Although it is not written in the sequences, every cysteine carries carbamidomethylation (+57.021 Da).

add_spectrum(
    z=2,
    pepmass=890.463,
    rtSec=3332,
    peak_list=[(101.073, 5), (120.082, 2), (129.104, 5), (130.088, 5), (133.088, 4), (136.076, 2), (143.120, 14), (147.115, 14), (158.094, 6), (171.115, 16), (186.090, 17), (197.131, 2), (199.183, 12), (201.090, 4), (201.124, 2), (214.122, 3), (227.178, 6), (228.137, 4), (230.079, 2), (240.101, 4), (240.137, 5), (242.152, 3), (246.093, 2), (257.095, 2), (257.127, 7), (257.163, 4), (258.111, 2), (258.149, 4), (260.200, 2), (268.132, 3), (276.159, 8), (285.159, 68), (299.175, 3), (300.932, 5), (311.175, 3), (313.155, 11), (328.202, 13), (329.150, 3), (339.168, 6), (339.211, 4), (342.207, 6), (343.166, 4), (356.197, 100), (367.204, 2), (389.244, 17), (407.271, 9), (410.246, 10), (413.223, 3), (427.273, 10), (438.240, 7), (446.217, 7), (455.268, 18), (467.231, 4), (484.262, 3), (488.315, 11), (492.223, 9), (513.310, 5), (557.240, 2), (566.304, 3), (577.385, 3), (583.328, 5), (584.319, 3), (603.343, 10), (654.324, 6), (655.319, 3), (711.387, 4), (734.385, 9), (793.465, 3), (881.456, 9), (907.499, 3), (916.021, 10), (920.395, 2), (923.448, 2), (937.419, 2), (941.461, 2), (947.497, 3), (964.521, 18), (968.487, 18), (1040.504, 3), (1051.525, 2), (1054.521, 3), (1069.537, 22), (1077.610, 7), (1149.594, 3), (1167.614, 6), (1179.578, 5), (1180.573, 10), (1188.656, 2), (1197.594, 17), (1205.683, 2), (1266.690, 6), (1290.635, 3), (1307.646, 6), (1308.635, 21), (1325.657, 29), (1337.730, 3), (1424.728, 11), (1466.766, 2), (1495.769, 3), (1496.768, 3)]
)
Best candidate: AVNAVQQTSFMDVLEK (confidence 99%)
Monoisotopic mass: 1778.8873 Da
Cleavages seen: 14 of 15
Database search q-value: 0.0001
Organism: Carnobacterium maltaromaticum
Annotation:
101.073,imm Q
120.082,imm F
129.104,y1-H2O
130.088,y1-NH3
143.120,a2
147.115,y1
158.094,internal NA-CO
171.115,b2
186.090,internal NA
214.122,internal VN
228.137,internal VQ
257.127,internal QQ
257.163,a3
258.149,y2-H2O
268.132,b3-NH3
276.159,y2
285.159,b3
299.175,internal AVQ
328.202,a4
339.168,b4-NH3
342.207,internal VLE
356.197,b4
389.244,y3
427.273,a5
438.240,b5-NH3
455.268,b5
488.315,y4
566.304,b6-NH3
583.328,b6
603.343,y5
654.324,y11-H2O 2+
711.387,b7
734.385,y6
881.456,y7
968.487,y8
1051.525,y9-H2O
1069.537,y9
1179.578,y10-H2O
1180.573,y10-NH3
1197.594,y10
1307.646,y11-H2O
1308.635,y11-NH3
1325.657,y11
1424.728,y12
1495.769,y13
1496.768,y13 iso1

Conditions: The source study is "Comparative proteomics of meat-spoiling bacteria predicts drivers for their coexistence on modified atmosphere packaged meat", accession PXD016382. Conditions of this sample: material: bacterial cells; medium: meat simulation medium; time: exponential growth phase. The protein sample was treated with trypsin for digestion. Instrument: Q Exactive HF-X, HCD.